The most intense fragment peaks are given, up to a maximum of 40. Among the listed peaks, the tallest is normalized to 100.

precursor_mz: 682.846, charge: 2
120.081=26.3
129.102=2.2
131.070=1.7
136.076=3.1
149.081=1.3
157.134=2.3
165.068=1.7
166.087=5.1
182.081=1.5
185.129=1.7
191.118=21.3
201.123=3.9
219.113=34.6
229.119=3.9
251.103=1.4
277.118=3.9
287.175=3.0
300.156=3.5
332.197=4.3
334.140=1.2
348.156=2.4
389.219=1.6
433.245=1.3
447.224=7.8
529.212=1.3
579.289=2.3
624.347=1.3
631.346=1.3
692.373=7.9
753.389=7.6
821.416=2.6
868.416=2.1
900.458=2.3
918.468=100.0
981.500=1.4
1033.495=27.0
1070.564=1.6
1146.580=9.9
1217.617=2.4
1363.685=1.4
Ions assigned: 166.087: y1, 579.289: y5, 692.373: y6, 821.416: y7, 918.468: y8, 1033.495: y9, 1146.580: y10, 1217.617: y11, 219.113: b2, 332.197: b3, 447.224: b4, 1070.564: b10, 277.118: y2-H2O, 348.156: y3-H2O, 900.458: y8-H2O, 191.118: a2, 157.134: internal AI-CO, 185.129: internal AI, 201.123: internal ID-CO, 229.119: internal ID, 300.156: internal AID, 624.347: internal PELRGA, 120.081: F immonium
Rank 1: FAIDPELRGAEF (prob. 99%)
PTMs: none
Elemental formula: C63H93N15O19
Monoisotopic mass: 1363.6772 Da
Intensity explained: 89%
Bonds covered: 9 of 11
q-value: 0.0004
Source protein: Hormone-sensitive lipase (LIPE, Q05469)
Location: 516-527
Species: Homo sapiens
Precursor neutral mass: 1363.677 Da
Order not shown by the fragments: R8-A10

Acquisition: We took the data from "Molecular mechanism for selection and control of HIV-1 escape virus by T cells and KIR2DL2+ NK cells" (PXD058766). Organisms in this study: Homo sapiens and Human immunodeficiency virus 1. Recorded for this sample: strain: CD4.221-C*12:02; material: B lymphoblastoid cells; treatment: HIV-1 NL4-3 PolV472A infection; genotype: virus Pol V472A mutant; time: 3 days post infection; extract: HLA class I peptides (W6/32 immunoprecipitation); fraction: even fraction pool. Enzyme: none (no digestion step). Mass spectrometer: Q Exactive HF.